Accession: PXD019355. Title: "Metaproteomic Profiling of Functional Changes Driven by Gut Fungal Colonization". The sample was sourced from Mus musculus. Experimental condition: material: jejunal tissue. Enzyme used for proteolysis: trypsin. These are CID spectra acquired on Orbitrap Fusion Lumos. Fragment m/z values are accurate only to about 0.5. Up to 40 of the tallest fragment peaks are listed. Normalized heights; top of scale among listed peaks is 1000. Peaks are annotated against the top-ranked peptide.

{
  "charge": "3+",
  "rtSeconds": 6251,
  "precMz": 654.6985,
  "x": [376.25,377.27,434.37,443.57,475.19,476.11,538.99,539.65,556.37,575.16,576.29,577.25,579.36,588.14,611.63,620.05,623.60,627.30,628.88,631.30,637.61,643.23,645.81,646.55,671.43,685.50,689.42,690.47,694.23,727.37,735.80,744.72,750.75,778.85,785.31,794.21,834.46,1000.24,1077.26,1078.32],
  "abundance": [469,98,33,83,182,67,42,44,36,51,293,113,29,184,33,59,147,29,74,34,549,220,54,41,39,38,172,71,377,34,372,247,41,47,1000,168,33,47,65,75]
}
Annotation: [(376.25, "y1"), (377.27, "y1 iso1"), (443.57, "y6++"), (475.19, "y2"), (476.11, "y2 iso1"), (576.29, "y3"), (577.25, "y3 iso1"), (588.14, "b8++"), (637.61, "b9++"), (671.43, "y4-H2O"), (689.42, "y4"), (690.47, "y4 iso1"), (694.23, "b10++"), (735.80, "y11++"), (744.72, "b11++"), (794.21, "b12++"), (1077.26, "b7")]
Best candidate: [TMT6plex]-MMDEINNPVLTVK[TMT6plex], 99%
Modified residues: a TMT 6/10/11-plex tag on the N-terminus and a TMT 6/10/11-plex tag on K13; Theoretical neutral mass: 1961.0732 Da; Error: +0.3 ppm; Bond coverage: 7 of 12; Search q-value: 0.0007; Measured neutral mass: 1961.074 Da; Termini: one end was not made by the enzyme; Order not shown by the fragments: M1-M2, D3-N7